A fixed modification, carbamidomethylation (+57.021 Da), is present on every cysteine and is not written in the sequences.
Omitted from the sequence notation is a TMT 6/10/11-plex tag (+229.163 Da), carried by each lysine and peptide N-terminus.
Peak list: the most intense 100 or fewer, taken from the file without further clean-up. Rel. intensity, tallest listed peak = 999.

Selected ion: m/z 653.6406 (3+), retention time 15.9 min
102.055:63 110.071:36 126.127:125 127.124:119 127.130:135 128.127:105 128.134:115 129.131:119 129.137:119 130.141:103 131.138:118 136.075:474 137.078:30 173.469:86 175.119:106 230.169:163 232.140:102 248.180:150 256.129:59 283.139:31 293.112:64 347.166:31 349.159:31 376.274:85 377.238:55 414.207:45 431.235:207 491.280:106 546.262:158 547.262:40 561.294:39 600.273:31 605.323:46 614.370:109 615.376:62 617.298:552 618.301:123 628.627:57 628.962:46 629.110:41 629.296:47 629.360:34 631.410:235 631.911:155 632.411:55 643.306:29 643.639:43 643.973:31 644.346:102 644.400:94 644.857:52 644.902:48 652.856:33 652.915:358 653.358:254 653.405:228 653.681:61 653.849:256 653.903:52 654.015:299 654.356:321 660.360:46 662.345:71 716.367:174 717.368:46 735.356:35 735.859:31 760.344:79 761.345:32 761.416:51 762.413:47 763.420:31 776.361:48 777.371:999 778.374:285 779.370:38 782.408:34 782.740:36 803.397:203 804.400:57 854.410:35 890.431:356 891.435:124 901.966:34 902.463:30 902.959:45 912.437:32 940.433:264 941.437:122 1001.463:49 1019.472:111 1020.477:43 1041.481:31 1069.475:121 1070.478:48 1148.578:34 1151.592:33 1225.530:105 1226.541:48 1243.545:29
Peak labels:
* 175.119 = y1 +R
* 431.235 = y3 +QQ
* 546.262 = y4 +D
* 617.298 = y5 +A
* 716.367 = y6 +V
* 803.397 = y7 +S
* 890.431 = y8 +S
* 1019.472 = y9 +E
* 377.238 = b1 +F
* 491.280 = b2 +N
* 605.323 = b3 +N
* 662.345 = b4 +G
* 777.371 = b5 +D
* 940.433 = b6 +Y
* 1069.475 = b7 +E
* 1243.545 = b9 +SS
* 414.207 = y3-17
* 600.273 = y5-17
* 1001.463 = y9-18
* 760.344 = b5-17
* 1225.530 = b9-18
* 912.437 = a6
* 1041.481 = a7
* 293.112 = YE internal
* 102.055 = E immonium
* 136.075 = Y immonium
* 230.169 = whole tag
* 126.127 = reporter
* 127.124 = reporter
* 127.130 = reporter
* 128.127 = reporter
* 128.134 = reporter
* 129.131 = reporter
* 129.137 = reporter
* 130.141 = reporter
* 131.138 = reporter
* 137.078 = Y immonium isotope
* 547.262 = y4 isotope
* 618.301 = y5 isotope
* 717.368 = y6 isotope
* 761.345 = b5-17 isotope
* 778.374 = b5 isotope
* 779.370 = b5 2nd isotope
* 804.400 = y7 isotope
* 891.435 = y8 isotope
* 941.437 = b6 isotope
* 1020.477 = y9 isotope
* 1070.478 = b7 isotope
* 1226.541 = b9-18 isotope
Candidates:
1) FNNGDYESSVADQQR (99%)
Precursor mass error: +1.6 ppm
Share of listed intensity explained: 61%
Bond coverage: 13 of 14
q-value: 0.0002
Source protein: Alpha-1,4 glucan phosphorylase (CTHT_0039120, G0S3W5)
Residues: 313-327
Observed mass: 1957.900 Da
Stretches of unproven order: none

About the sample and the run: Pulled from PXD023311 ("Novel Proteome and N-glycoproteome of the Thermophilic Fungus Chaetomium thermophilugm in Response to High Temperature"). This sample is of Thermochaetoides thermophila origin. Conditions of this sample: strain: CGMCC 3.17990; material: mycelium; medium: CCM medium; time: 3 days growth; temperature: 30, 50 and 55 °C mixed in one TMT set; fraction: 3. The digestion used trypsin. Peptides were fragmented with HCD and the spectra were recorded on Q Exactive Plus.